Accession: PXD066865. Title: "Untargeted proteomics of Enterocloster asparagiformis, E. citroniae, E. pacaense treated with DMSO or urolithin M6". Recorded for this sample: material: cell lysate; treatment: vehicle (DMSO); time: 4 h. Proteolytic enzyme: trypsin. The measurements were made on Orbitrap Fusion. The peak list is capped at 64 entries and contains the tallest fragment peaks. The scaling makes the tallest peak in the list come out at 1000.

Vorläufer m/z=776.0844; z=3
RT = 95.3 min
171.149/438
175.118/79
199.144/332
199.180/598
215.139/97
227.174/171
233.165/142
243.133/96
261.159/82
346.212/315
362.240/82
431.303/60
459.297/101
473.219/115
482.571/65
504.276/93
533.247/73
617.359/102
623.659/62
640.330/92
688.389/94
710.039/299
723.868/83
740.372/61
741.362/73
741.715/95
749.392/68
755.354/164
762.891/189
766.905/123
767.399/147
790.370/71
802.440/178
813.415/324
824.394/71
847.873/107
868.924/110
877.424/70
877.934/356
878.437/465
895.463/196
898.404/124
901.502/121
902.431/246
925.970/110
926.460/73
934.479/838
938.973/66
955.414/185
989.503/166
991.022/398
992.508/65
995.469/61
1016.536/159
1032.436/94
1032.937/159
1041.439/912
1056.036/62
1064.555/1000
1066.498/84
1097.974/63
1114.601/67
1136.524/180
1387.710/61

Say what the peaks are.
171.149  a2
175.118  y1
199.144  b2
199.180  internal II-28
215.139  internal IE-28
227.174  internal II
233.165  internal FI-28
243.133  internal IE
261.159  internal FI
346.212  b3
431.303  a4
459.297  b4
504.276  y4
617.359  y5
710.039  y18(3+)
762.891  y13(2+)
802.440  y7
813.415  y14(2+)
868.924  y15-18(2+)
877.934  y15(2+)
878.437  y15(2+) iso1
901.502  y8
925.970  y16-17(2+)
934.479  y16(2+)
991.022  y17(2+)
1016.536  y9
1056.036  y18-17(2+)
1064.555  y18(2+)
1387.710  y12

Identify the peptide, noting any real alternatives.
VVFIIETHNEKDVNALETVR
Confidence: 99%
Other contenders: none close